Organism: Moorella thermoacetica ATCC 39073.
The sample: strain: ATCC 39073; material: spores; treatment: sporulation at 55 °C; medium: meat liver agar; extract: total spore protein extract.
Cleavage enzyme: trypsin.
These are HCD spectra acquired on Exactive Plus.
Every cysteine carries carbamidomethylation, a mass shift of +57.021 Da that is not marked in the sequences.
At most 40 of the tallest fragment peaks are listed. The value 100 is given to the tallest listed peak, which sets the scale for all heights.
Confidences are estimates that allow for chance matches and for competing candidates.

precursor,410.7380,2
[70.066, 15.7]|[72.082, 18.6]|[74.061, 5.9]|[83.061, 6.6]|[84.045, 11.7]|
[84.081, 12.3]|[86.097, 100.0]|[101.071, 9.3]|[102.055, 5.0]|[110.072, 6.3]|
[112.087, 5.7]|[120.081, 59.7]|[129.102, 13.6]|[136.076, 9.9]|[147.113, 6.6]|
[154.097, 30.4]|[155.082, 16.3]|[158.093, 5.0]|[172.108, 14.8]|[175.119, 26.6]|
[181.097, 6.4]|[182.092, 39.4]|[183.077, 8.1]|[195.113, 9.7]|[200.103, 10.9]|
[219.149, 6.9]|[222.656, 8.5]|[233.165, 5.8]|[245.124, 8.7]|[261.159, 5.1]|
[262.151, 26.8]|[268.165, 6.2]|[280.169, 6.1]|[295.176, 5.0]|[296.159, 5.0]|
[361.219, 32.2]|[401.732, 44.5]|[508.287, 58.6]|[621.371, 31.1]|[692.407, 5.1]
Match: QAIFVSR
Confidence: high, 99%
Modified residues: none
Molecular formula: C37H61N11O10
Bonds covered: 6 of 6
Neutral mass: 819.461 Da
Annotated peaks: 72.082 is imm(V) | 84.045 is imm(Q-17) | 86.097 is imm(L/I) | 101.071 is a1 | 112.087 is imm(R-17) | 120.081 is imm(F) | 158.093 is y1-17 | 172.108 is a2 | 175.119 is y1 | 182.092 is b2-18 | 183.077 is b2-17 | 200.103 is b2 | 233.165 is internal IF-28 | 245.124 is y2-17 | 261.159 is internal IF | 262.151 is y2 | 295.176 is b3-18 | 296.159 is b3-17 | 361.219 is y3 | 401.732 is precursor-18(2+) | 508.287 is y4 | 621.371 is y5 | 692.407 is y6